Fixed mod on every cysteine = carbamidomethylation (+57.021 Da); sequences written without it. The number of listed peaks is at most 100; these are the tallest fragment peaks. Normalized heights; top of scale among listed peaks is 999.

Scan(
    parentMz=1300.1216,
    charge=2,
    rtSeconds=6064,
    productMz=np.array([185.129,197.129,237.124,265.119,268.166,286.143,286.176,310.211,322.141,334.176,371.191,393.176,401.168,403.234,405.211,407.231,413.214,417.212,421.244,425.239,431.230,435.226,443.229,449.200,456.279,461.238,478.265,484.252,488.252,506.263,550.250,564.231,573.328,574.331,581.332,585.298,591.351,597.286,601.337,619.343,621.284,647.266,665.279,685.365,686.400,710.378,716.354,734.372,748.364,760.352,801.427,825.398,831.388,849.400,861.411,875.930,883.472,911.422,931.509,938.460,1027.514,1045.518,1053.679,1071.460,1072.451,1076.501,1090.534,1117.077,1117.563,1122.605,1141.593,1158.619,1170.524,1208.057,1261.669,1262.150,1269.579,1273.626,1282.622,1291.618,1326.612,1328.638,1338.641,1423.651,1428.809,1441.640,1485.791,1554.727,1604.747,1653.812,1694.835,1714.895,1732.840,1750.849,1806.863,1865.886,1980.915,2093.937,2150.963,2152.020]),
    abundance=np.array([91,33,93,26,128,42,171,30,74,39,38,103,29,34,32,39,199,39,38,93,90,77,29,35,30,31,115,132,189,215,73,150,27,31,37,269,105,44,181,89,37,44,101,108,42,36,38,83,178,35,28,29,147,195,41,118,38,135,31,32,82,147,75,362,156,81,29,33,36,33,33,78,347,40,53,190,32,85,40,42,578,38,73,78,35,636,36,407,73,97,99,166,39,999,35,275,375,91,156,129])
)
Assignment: LATYGIDDPVIDGVVCYYTAHEK (prob. 99%)
Chemical formula: C117H175N27O38S
Error: -1.0 ppm
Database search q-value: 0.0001
Observed mass: 2598.229 Da
Fragment assignments:
b2: 185.129
int. PV: 197.129
int. TY-CO: 237.124
int. TY: 265.119
b3-H2O: 268.166
b3: 286.176
int. PVI: 310.211
int. TYG: 322.141
int. YGI: 334.176
int. DGVV: 371.191
int. ATYG: 393.176
int. GIDD: 401.168
y3: 413.214
int. DPVI: 425.239
b4-H2O: 431.230
int. TYGI: 435.226
int. YGID: 449.200
a5: 478.265
y4: 484.252
b5-H2O: 488.252
b5: 506.263
int. PVIDGV: 581.332
y5: 585.298
a6: 591.351
b6-H2O: 601.337
b6: 619.343
b7-H2O: 716.354
b7: 734.372
y6: 748.364
b8-H2O: 831.388
b8: 849.400
y15²⁺: 875.930
y7: 911.422
b10-H2O: 1027.514
b10: 1045.518
y8: 1071.460
b11: 1158.619
y9: 1170.524
y21²⁺: 1208.057
y10: 1269.579
b12: 1273.626
prec-NH3²⁺: 1291.618
y11: 1326.612
y12-H2O: 1423.651
y12: 1441.640
y13: 1554.727
y14: 1653.812
y15-H2O: 1732.840
y15: 1750.849
y16: 1865.886
y17: 1980.915

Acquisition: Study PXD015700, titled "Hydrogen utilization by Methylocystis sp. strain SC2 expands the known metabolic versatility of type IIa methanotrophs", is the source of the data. Species sampled: Methylocystis hydrogenophila. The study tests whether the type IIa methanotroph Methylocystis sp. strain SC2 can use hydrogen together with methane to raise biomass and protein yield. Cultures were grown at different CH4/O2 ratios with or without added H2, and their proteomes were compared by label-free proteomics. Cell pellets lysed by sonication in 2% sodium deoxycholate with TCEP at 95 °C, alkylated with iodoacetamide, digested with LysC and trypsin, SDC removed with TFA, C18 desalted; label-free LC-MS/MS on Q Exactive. Conditions of this sample: strain: SC2; material: cells. Proteins were cut into peptides with trypsin. Analysis was carried out on Q Exactive.